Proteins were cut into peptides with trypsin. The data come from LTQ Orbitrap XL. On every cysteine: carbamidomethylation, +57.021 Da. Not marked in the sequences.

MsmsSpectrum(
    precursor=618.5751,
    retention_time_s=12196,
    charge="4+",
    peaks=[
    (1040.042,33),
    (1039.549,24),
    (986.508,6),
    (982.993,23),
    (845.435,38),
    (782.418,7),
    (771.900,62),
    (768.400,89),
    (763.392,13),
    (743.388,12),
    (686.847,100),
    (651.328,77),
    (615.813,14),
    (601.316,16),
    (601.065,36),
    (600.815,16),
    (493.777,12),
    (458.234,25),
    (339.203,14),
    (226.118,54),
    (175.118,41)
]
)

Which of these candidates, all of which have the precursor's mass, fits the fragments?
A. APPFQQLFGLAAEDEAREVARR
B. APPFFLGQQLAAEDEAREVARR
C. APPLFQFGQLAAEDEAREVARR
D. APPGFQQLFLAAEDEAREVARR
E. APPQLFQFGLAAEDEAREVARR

E, i.e. APPQLFQFGLAAEDEAREVARR. b and y ions with a match: 12 for A, 9 for B, 9 for C, 9 for D and 14 for E.

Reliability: 99%
Peak identities: 686.847 y12^2 | 768.400 y20^3 | 651.328 y11^2 | 771.900 y14^2 | 226.118 internal-PQ | 175.118 y1 | 845.435 y15^2 | 601.065 y21^4 M+1 | 1040.042 y18^2 M+1 | 458.234 y12^3 | 1039.549 y18^2 | 982.993 y17^2 | 601.316 y21^4 M+2 | 600.815 y21^4 | 339.203 internal-PQL | 615.813 y10^2 | 763.392 y14-17^2 | 493.777 y8^2 | 743.388 y13^2 | 782.418 b7 | 986.508 b9